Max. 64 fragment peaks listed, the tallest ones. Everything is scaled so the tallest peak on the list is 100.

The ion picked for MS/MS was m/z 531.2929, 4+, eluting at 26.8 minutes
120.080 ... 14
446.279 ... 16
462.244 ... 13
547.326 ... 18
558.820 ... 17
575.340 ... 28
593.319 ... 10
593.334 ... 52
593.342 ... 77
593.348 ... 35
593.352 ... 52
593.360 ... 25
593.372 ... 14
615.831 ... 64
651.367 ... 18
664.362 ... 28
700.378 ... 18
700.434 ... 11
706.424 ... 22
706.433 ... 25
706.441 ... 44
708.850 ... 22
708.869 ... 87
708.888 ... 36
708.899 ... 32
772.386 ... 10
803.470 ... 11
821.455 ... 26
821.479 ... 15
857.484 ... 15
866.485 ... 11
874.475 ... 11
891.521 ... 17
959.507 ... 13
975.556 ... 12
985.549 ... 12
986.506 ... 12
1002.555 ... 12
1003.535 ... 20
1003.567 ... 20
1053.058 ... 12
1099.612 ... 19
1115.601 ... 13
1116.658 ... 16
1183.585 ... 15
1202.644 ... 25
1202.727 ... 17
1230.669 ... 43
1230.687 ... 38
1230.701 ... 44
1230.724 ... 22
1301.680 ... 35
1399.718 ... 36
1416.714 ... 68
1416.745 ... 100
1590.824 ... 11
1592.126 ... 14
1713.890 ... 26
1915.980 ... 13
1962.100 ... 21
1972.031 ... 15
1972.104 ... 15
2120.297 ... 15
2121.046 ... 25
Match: ITRARFEELNADLFRGTL
Reliability: 0.99
Calculated mass: 2121.1331 Da; Precursor mass error: +4.4 ppm; Intensity explained: 44%; Bond coverage: 9 of 17; Neutral mass: 2121.142 Da; Order taken from the database: I1-E7, R15-T17
Matched peaks:
y4	446.279
y5	593.342
y6	706.424
y7	821.455
b7	874.475
b8	1003.535
b9	1116.658
b9++	558.820
b10	1230.669
b10++	615.831
b11	1301.680
b11++	651.367
b12	1416.714
b12++	708.869
b17+++	664.362
y5-H2O	575.340
y7-H2O	803.470
b7-NH3	857.484
b8-H2O	985.549
b8-NH3	986.506
b9-NH3	1099.612
b12-NH3	1399.718
b12-NH3++	700.378
internal-FRGT	462.244
immonium F	120.080

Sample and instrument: Origin (species): Homo sapiens. Recorded for this sample: run type: fraction series; strain: IHW09023; material: HLA-homozygous B lymphoblastoid cells; medium: RPMI with 15% fetal bovine serum and sodium pyruvate; extract: HLA-DQ-bound peptides (SPVL3 antibody affinity eluate); fraction: RP-HPLC fraction 24. The peptides were measured without protease digestion. Instrument | TripleTOF 5600.